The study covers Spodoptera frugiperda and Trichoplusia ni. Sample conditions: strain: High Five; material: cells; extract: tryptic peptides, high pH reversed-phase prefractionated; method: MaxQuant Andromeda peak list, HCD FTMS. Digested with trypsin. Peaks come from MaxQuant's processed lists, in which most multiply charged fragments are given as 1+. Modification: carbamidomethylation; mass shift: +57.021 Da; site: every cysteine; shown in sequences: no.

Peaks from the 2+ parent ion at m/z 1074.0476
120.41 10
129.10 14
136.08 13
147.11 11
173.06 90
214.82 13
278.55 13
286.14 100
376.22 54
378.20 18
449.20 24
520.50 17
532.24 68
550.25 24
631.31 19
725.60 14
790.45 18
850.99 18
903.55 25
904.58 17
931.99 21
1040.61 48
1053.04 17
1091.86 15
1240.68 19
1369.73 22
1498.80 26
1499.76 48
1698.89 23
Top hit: [+43.0058]-ELYTVEEAEHLTSLISAAK (probable)
PTMs: carbamylation on the N-terminus; Molecular formula: C94H151N23O34; Mass error: +0.6 ppm; Explained intensity: 70%; Backbone bonds with an ion: 10 of 18; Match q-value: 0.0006; Stretches of unproven order: V5-E6, A8-E9, L11-I15, S16-A18
Identified fragments: y1 +K at 147.11 | y4 +SAA at 376.22 | y9 at 903.55 | y10 +H at 1040.61 | y12 +AE at 1240.68 | y13 +E at 1369.73 | y16 +TVE at 1698.89 | b1 +[+43.0058]-E at 173.06 | b2 +L at 286.14 | b3 +Y at 449.20 | b4 +T at 550.25 | y1-H2O at 129.10 | b4-H2O at 532.24 | b5-H2O at 631.31 | internal LYT at 378.20 | imm(Y) at 136.08